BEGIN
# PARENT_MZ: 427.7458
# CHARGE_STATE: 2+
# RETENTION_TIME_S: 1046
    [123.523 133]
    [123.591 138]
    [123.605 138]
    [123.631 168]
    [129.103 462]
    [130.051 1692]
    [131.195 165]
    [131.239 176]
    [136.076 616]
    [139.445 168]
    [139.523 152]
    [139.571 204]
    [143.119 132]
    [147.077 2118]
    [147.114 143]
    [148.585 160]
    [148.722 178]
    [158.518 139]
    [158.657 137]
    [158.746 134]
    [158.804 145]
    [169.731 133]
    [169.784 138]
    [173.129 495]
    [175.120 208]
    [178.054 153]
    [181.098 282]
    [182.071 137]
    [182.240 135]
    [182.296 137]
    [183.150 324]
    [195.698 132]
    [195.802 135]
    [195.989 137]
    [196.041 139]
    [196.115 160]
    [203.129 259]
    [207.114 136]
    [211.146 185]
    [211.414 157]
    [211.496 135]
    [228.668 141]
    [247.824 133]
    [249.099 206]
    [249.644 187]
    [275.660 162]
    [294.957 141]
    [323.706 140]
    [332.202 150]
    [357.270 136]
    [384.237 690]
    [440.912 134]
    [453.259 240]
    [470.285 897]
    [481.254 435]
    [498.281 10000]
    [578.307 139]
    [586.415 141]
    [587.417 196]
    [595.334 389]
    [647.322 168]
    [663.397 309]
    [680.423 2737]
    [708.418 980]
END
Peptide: RINNPLQ, likely
Precursor neutral mass: 853.477 Da
Explained peaks:
130.051,y1-NH3
147.077,y1
183.150,internal PL-CO
211.146,internal PL
249.644,b4^2+
384.237,b3
470.285,a4
481.254,b4-NH3
498.281,b4
578.307,b5-NH3
595.334,b5
680.423,a6
708.418,b6

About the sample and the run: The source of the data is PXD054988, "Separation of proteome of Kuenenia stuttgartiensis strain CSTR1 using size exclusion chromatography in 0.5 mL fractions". Organism: Candidatus Kuenenia stuttgartensis. Sample conditions: run type: fraction series; strain: CSTR1; material: cell extract; extract: size exclusion fraction F18 (0.5 mL); fraction: F18. Proteins were subjected to digestion with trypsin. The spectra come from Orbitrap Fusion, and fragmentation was by HCD.